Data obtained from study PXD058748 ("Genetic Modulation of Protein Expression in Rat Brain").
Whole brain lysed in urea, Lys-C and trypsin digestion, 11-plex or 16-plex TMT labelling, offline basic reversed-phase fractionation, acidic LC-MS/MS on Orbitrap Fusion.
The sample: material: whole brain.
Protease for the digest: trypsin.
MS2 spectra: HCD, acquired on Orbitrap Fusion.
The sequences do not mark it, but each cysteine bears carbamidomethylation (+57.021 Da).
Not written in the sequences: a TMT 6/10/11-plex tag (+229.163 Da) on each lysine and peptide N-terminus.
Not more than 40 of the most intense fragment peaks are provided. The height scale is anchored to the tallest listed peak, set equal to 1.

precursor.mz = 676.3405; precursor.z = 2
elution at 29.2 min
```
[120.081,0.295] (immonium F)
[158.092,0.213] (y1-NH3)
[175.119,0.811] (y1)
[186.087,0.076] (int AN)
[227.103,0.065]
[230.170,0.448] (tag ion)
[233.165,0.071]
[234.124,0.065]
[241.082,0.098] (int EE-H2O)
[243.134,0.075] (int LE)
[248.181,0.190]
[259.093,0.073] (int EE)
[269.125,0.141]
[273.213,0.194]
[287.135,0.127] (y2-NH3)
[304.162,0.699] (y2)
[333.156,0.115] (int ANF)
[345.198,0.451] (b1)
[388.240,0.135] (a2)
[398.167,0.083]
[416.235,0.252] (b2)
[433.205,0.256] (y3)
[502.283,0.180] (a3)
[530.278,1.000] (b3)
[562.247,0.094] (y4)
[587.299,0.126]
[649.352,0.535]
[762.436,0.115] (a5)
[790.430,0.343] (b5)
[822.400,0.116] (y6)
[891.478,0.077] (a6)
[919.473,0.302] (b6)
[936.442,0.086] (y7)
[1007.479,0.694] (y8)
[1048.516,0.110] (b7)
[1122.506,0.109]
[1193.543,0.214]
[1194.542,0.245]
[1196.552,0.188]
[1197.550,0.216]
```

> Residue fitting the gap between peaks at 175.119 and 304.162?
The observed gap, 129.043, agrees with the residue mass of glutamate (E), 129.043.

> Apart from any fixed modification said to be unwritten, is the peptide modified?
No modification to report.

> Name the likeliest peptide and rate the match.
DANFLEEER (prob. 0.99)

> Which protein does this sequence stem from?
SH3 and multiple ankyrin repeat domains protein 1 (Shank1, Q9WV48), residues 128 to 136.